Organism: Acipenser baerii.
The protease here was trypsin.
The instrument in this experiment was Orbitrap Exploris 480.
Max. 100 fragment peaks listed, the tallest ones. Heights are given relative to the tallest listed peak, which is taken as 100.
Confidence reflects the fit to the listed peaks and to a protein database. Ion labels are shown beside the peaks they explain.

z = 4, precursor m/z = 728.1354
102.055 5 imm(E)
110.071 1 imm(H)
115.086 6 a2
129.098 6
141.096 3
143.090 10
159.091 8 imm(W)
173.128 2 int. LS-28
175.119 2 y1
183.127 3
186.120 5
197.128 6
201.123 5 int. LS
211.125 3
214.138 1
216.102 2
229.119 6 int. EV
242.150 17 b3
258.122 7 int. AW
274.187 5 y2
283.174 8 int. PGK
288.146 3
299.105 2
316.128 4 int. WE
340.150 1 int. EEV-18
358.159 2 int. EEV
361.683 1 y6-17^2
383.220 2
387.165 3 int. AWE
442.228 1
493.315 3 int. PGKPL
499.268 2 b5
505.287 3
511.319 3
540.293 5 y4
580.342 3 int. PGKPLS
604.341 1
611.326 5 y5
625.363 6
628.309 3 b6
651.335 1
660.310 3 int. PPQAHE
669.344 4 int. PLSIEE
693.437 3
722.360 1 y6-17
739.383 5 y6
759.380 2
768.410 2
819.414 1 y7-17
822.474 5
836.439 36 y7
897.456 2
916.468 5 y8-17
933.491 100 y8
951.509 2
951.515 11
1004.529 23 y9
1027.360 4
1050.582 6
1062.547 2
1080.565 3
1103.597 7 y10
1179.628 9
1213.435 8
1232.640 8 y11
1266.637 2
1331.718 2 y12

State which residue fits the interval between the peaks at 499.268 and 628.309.
The step is 129.041; glutamate (E) has residue mass 129.043 and matches it.

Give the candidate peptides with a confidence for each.
AAVAWEPGKPLSIEEVEVAPPQAHEVR
P(correct): 99%
Lower-ranked matches: n/a